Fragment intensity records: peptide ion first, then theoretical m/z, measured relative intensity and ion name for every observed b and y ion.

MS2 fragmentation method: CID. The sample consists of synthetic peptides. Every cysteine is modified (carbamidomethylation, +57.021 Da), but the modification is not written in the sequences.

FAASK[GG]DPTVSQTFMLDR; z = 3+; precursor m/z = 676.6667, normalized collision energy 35
202.119	10	y3^2
219.113	190	b2
267.639	10	y4^2
290.150	220	b3
310.164	10	b5^2
341.173	40	y5^2
377.182	80	b4
391.697	50	y6^2
403.230	210	y3
416.203	60	b7^2
455.726	60	y7^2
466.727	100	b8^2
499.242	210	y8^2
516.261	450	b9^2
534.270	400	y4
548.776	90	y9^2
559.777	140	b10^2
599.300	110	y10^2
619.320	290	b5
623.807	290	b11^2
647.827	639	y11^2
681.339	180	y5
705.340	200	y12^2
734.347	270	b6
747.865	210	b13^2
782.387	539	y6
813.385	200	b14^2
826.409	250	y13^2
831.400	40	b7
869.925	430	y14^2
905.444	999	y15^2
910.445	200	y7
927.441	120	b16^2
932.447	180	b8
940.962	120	y16^2
997.477	460	y8
1031.516	280	b9
1096.546	60	y9
1118.548	50	b10
1197.593	10	y10
1246.606	20	b11
1294.646	20	y11

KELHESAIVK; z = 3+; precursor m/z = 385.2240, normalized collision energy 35
129.576	125	b2^2
147.113	250	y1
246.181	500	y2
254.648	375	b4^2
319.169	250	b5^2
362.685	125	b6^2
448.764	250	y8^2
454.745	500	b8^2
504.280	999	b9^2
508.288	250	b4
513.285	624	y9^2
517.334	375	y5
646.377	375	y6

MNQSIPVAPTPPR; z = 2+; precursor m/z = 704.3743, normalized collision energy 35
369.224	30	y3
374.149	30	b3
461.181	20	b4
567.325	100	y5
574.265	230	b5
581.833	30	y11^2
638.362	90	y6
770.387	30	b7
834.483	999	y8
841.424	40	b8
947.567	30	y9
1034.599	40	y10
1039.524	30	b10

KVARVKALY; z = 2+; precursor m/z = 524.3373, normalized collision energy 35
182.081	70	y1
228.171	10	b2
295.165	60	y2
341.740	40	b6^2
377.258	50	b7^2
410.756	10	y7^2
433.800	999	b8^2
455.309	40	b4
460.290	90	y8^2
494.297	40	y4
554.377	40	b5
593.366	20	y5
682.472	170	b6
749.467	10	y6
753.509	100	b7
820.504	130	y7
866.593	30	b8
919.572	90	y8

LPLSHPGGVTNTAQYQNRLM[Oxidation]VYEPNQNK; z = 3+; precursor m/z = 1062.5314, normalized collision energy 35
503.257	20	y4
548.319	110	b5
600.310	170	y5
645.372	10	b6
702.393	10	b7
704.356	10	y11^2
729.353	40	y6
759.415	20	b8
761.378	20	y12^2
832.923	10	b16^2
858.483	40	b9
889.945	10	b17^2
892.416	50	y7
906.939	20	y14^2
959.531	10	b10
967.995	40	b18^2
970.968	70	y15^2
991.484	40	y8
1006.486	30	y16^2
1024.537	170	b19^2
1098.055	40	b20^2
1114.032	10	y18^2
1138.520	20	y9
1147.589	40	b21^2
1164.556	60	y19^2
1174.621	10	b12
1214.090	20	y20^2
1229.121	100	b22^2
1242.600	30	y21^2
1245.659	20	b13
1251.604	10	y10
1271.111	80	y22^2
1293.642	390	b23^2
1319.638	999	y23^2
1373.717	20	b14
1388.167	40	y24^2
1399.190	50	b25^2
1431.683	90	y25^2
1463.219	20	b26^2
1488.225	50	y26^2
1520.241	10	b27^2
1521.748	10	y12
1664.839	10	b16

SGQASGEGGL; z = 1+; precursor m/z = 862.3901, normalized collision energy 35
273.119	40	b3
344.156	70	b4
431.188	110	b5
432.209	110	y5
488.210	90	b6
519.241	470	y6
590.278	539	y7
617.253	999	b7
674.274	400	b8
718.337	330	y8
731.295	519	b9
775.358	150	y9

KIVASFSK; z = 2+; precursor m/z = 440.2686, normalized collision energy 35
147.113	43	y1
234.145	14	y2
242.186	371	b2
323.700	14	b6^2
341.255	86	b3
381.213	29	y3
412.292	214	b4
468.245	57	y4
539.282	357	y5
638.351	999	y6
646.392	29	b6
733.424	71	b7
751.435	742	y7

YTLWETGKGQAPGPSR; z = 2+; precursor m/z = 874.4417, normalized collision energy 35
265.118	10	b2
359.204	30	y3
378.202	10	b3
416.225	50	y4
477.759	10	y10^2
513.278	739	y5
518.759	10	b9^2
528.283	50	y11^2
564.282	60	b4
584.315	350	y6
592.805	50	y12^2
666.833	20	b12^2
685.844	410	y13^2
693.324	110	b5
695.344	30	b13^2
712.374	100	y7
742.386	440	y14^2
743.870	30	b14^2
769.395	999	y8
787.386	30	b15^2
792.910	130	y15^2
794.372	70	b6
851.393	60	b7
897.490	200	y9
954.512	549	y10
979.488	90	b8
1036.510	60	b9
1055.559	789	y11
1164.568	170	b10
1184.602	529	y12
1235.605	380	b11
1332.658	20	b12
1370.681	150	y13
1389.680	10	b13
1483.765	40	y14
1573.765	30	b15

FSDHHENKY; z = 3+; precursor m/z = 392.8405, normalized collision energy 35
182.081	230	y1
235.108	70	b2
277.134	20	y4^2
310.176	80	y2
312.630	130	b5^2
345.664	130	y5^2
350.135	120	b3
377.151	140	b6^2
414.193	400	y6^2
424.219	110	y3
434.173	210	b7^2
471.707	569	y7^2
487.194	30	b4
498.220	789	b8^2
515.223	999	y8^2
553.262	60	y4
624.253	20	b5
690.321	20	y5
867.338	10	b7